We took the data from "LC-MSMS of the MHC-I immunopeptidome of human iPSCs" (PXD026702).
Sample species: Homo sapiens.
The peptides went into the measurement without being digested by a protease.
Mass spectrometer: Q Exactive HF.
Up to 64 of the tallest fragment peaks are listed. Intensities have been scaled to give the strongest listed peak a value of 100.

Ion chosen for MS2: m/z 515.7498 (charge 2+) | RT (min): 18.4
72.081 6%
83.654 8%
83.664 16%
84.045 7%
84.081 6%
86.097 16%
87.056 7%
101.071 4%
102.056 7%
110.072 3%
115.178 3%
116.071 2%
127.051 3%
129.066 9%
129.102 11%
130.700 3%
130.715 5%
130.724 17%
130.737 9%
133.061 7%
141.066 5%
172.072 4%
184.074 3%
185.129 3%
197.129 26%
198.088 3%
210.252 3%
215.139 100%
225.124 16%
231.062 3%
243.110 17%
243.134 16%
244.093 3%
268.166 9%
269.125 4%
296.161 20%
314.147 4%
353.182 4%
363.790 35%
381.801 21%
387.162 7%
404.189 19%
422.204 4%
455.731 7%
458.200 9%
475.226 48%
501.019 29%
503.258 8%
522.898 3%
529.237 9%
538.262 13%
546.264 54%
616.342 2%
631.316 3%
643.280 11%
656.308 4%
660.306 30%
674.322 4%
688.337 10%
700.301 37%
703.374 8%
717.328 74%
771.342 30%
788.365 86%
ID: ELAGNAARDN
Conf.: 99%
Alternative assignments: none found
Modified residues: none; Calculated monoisotopic mass: 1029.4839 Da; Bonds covered: 7 of 9; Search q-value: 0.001; Observed mass: 1029.485 Da
Annotation:
84.045	immonium E-H2O
86.097	immonium L/I
87.056	immonium N
101.071	AG-CO internal
102.056	a1
129.066	AG internal
133.061	y1
172.072	GN internal
185.129	LA internal
215.139	a2
225.124	b2-H2O
231.062	y2-NH3
243.110	AGN internal
243.134	b2
296.161	b3-H2O
314.147	AGNA internal
353.182	b4-H2O
387.162	y3-NH3
404.189	y3
458.200	y4-NH3
475.226	y4
529.237	y5-NH3
538.262	b6-H2O
546.264	y5
643.280	y6-NH3
660.306	y6
700.301	y7-NH3
717.328	y7
771.342	y8-NH3
788.365	y8